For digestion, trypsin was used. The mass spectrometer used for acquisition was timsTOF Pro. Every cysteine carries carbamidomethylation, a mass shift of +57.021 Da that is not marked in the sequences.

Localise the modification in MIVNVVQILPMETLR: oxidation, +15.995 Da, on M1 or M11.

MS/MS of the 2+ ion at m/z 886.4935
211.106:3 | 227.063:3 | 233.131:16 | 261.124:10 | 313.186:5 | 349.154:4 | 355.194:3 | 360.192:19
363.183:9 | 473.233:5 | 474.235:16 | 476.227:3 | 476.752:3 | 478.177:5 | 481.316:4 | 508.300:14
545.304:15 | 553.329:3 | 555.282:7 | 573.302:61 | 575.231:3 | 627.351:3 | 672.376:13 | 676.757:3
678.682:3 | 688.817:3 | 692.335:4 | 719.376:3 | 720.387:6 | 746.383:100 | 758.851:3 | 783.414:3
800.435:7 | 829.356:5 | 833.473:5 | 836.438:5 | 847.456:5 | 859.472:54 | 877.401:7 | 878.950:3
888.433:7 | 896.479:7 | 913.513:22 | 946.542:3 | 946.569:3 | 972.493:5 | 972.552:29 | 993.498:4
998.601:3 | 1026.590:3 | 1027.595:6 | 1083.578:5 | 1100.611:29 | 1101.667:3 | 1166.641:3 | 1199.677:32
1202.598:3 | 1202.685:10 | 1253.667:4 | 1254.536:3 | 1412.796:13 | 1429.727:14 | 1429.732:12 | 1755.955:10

M1 bears the modification, and the peptide is M(ox)IVNVVQILPMETLR. Fits M1, not M11: b_5+ at 573.302, y_6+ at 746.383 and y_7+ at 859.472.

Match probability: 99%
Fragment annotation: 233.131 [a_2+] | 261.124 [b_2+] | 313.186 [VNV internal] | 360.192 [b_3+] | 474.235 [b_4+] | 573.302 [b_5+] | 672.376 [b_6+] | 746.383 [y_6+] | 783.414 [b_7-NH3+] | 800.435 [b_7+] | 859.472 [y_7+] | 896.479 [b_8-NH3+] | 913.513 [b_8+] | 972.552 [y_8+] | 998.601 [a_9+] | 1026.590 [b_9+] | 1083.578 [y_9-NH3+] | 1100.611 [y_9+] | 1199.677 [y_10+] | 1412.796 [y_12+]